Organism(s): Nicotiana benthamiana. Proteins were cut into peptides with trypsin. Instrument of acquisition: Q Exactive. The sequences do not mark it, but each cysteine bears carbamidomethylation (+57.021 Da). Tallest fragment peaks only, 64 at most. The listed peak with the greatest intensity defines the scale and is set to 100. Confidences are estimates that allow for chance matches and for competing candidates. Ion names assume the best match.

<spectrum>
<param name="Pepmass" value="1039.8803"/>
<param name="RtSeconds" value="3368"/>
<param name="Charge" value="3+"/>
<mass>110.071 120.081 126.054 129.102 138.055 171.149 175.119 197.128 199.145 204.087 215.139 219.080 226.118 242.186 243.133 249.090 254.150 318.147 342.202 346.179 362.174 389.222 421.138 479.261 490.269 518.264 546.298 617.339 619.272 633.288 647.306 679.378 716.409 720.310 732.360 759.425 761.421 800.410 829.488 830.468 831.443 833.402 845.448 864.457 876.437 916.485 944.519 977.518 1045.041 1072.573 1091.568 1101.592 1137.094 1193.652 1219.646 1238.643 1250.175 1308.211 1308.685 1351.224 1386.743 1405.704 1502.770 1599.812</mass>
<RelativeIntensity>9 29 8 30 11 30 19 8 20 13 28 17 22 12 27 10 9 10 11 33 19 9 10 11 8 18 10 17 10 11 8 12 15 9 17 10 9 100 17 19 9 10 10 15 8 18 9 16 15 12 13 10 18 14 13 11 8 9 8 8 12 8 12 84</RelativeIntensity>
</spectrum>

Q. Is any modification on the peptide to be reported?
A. Yes, the peptide has oxidation on M3 and oxidation on M12.

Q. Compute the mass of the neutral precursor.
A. That works out to 3116.619 Da: (m/z − 1.00728) × 3.

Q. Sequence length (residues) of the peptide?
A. It has 30 residues.

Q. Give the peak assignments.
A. 120.08: imm F | 171.15: a2 | 175.12: y1 | 197.13: LT-18 internal | 199.15: b2 | 215.14: LT internal | 219.08: M[Oxidation]A internal | 242.19: LK internal | 249.09: TM[Oxidation] internal | 318.15: VM[Oxidation]A internal | 342.20: DLL internal | 346.18: b3 | 362.17: LTM[Oxidation] internal | 389.22: M[Oxidation]LK internal | 421.14: M[Oxidation]ASD internal | 490.27: TM[Oxidation]LK internal | 518.26: y5 | 617.34: y6 | 619.27: b6 | 716.41: y7 | 732.36: b7 | 800.41: y16^2+ | 829.49: y8 | 845.45: b8 | 864.46: y17^2+ | 916.49: b9 | 944.52: y9 | 1045.04: y20^2+ | 1072.57: y11 | 1101.59: y21^2+ | 1137.09: y22^2+ | 1193.65: y23^2+ | 1219.65: y12 | 1250.18: y24^2+ | 1351.22: y26^2+ | 1386.74: y27^2+ | 1405.70: y14 | 1502.77: y15 | 1599.81: y16

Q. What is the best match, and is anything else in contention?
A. {"VVM[Oxidation]ASDLLALTM[Oxidation]LKPPGEFGADIVVGSAQR": 0.99}

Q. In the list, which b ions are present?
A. b2, b3, b6, b7, b8 and b9.

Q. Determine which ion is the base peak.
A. That peak, m/z 800.410, is y16^2+: the last 16 residues (PPGEFGADIVVGSAQR), charge 2+.